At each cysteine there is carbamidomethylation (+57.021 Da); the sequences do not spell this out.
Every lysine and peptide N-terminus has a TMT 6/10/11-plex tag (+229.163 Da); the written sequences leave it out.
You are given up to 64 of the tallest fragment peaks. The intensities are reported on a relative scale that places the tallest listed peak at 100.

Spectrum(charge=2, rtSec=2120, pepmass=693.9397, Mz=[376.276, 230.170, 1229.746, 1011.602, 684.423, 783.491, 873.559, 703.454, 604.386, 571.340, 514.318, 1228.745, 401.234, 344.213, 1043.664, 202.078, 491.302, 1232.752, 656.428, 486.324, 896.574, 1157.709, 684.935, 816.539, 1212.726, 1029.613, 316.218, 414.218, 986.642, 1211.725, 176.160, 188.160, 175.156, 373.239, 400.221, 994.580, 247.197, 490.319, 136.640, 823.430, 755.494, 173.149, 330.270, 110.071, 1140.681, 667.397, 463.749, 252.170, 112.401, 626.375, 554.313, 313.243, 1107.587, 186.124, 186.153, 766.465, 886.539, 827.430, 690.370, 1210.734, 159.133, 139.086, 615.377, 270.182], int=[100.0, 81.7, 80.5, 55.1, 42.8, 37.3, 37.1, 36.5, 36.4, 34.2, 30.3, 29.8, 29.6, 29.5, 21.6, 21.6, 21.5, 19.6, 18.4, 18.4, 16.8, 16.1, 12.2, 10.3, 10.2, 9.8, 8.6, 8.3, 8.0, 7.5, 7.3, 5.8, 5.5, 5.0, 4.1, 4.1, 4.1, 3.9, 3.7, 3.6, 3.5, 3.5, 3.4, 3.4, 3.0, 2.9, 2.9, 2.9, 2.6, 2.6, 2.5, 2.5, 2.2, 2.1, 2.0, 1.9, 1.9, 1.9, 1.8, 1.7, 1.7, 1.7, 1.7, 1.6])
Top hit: NGLGIVLDK (prob. 99%)
Mods: only the fixed ones
Theoretical neutral mass: 1385.8648 Da
Precursor error: +0.0 ppm
Intensity explained: 71%
Backbone bonds with an ion: 8 of 8
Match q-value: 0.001
Neutral mass: 1385.865 Da
Order not fixed by the main ion series: none
Annotation: 376.28 y1, 491.30 y2, 604.39 y3, 703.45 y4, 816.54 y5, 873.56 y6, 986.64 y7, 1043.66 y8, 344.21 b1, 401.23 b2, 514.32 b3, 571.34 b4, 684.42 b5, 783.49 b6, 896.57 b7, 1011.60 b8, 554.31 b4-NH3, 667.40 b5-NH3, 766.47 b6-NH3, 994.58 b8-NH3, 316.22 a1, 373.24 a2, 486.32 a3, 656.43 a5, 755.49 a6, 684.94 precursor-H2O++, 270.18 GIV internal, 230.17 intact tag

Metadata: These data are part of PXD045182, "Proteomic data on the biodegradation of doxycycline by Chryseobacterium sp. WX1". The sample is from Chryseobacterium sp. P567. Sample details: strain: WX1; material: cells; time: 24 h; medium: doxycycline degradation medium. The peptides result from digestion with trypsin. Run on Orbitrap Exploris 480, fragmented with HCD.